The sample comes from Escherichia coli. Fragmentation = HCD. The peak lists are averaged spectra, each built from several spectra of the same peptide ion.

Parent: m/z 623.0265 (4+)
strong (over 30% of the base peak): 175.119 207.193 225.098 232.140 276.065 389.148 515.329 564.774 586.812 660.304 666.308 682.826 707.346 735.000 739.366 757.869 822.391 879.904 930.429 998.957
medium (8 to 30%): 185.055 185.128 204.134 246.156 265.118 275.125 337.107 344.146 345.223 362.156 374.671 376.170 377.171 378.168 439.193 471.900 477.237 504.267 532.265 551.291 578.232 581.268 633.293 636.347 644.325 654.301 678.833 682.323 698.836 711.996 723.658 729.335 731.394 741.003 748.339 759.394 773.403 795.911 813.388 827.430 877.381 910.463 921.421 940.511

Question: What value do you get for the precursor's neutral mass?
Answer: Multiplying (m/z − 1.00728) by 4 gives a neutral mass of 2488.077 Da.

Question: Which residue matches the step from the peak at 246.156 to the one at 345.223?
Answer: The spacing of 99.067 matches valine (V), whose residue mass is 99.068.

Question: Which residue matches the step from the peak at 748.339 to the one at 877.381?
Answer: Observed 129.042, residue mass 129.043, matched to glutamate (E).

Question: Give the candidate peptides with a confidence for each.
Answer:
1. GISHHTDETGS(+79.97)DAWREDGLVAR	probable, 95%

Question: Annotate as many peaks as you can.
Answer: y1 (175.12), y2 (246.16), y3 (345.22), y5 (515.33), y7 (759.39), y9^2 (551.29), y10^2 (586.81), y11^2 (644.33), b5 (532.27), b7 (748.34), b7^2 (374.67), b8 (877.38), b8^2 (439.19), y12-H3PO4^2 (678.83), y13-H3PO4^2 (707.35), y14-H3PO4^2 (757.87), y15-H3PO4^2 (822.39), y16-H3PO4^2 (879.90), y17-H3PO4^2 (930.43), y18-H3PO4^2 (998.96), a5 (504.27), internal SH (225.10), internal HH (275.13), internal SHH-H2O (344.15), internal SHH (362.16), internal HHT (376.17)

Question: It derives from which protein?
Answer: Delta-aminolevulinic acid dehydratase (hemB, P0ACB2), residues 80 to 101.

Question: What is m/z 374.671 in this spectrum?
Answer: At m/z 374.671: b7^2, corresponding to the first 7 residues (GISHHTD), charge 2+.

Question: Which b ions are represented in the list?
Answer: b5, b7 and b8.